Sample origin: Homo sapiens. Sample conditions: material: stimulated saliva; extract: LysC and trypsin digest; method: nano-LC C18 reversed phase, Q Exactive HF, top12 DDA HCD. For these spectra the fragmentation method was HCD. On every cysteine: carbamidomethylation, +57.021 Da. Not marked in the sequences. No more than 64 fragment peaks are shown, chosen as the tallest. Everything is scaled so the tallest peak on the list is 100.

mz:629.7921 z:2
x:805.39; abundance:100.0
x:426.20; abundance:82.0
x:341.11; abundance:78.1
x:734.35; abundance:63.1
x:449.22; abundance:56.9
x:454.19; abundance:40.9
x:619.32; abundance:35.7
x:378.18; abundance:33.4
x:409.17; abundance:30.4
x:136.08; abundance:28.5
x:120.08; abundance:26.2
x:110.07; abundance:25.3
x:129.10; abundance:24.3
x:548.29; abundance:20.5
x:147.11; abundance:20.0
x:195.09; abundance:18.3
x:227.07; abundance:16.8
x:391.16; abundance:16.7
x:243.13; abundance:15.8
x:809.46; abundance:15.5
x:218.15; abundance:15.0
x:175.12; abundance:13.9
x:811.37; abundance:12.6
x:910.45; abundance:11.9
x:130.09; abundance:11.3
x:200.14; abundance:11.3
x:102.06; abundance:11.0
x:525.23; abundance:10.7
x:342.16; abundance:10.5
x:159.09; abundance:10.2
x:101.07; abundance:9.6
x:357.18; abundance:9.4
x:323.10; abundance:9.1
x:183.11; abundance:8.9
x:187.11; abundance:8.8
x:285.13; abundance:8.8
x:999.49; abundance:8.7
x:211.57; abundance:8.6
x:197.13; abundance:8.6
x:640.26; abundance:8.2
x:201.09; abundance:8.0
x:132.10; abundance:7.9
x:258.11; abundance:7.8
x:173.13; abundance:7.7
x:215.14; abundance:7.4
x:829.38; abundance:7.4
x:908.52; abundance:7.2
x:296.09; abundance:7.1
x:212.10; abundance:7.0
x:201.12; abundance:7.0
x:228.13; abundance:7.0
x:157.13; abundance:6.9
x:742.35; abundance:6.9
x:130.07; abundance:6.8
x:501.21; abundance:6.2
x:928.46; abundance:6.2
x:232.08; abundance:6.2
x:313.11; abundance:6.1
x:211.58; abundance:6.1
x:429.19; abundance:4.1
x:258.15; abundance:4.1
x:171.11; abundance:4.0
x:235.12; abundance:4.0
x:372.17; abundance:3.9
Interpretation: [Gln->pyro-Glu]-QDNIADAVACAK
Probability correct: 0.99
Mods: cyclisation to pyroglutamate on the N-terminus | Precursor mass error: +2.9 ppm | Bonds covered: 10 of 11 | Organism: Homo sapiens
Ions assigned:
101.07,immonium Q
129.10,y1-H2O
130.09,y1-NH3
147.11,y1
171.11,AV internal
200.14,y2-H2O
201.12,y2-NH3
218.15,y2
227.07,b2
228.13,NI internal
232.08,AC internal
258.11,ADA internal
313.11,a3
323.10,b3-H2O
341.11,b3
357.18,ADAV internal
378.18,y3
426.20,a4
449.22,y4
454.19,b4
525.23,b5
548.29,y5
619.32,y6
640.26,b6
734.35,y7
805.39,y8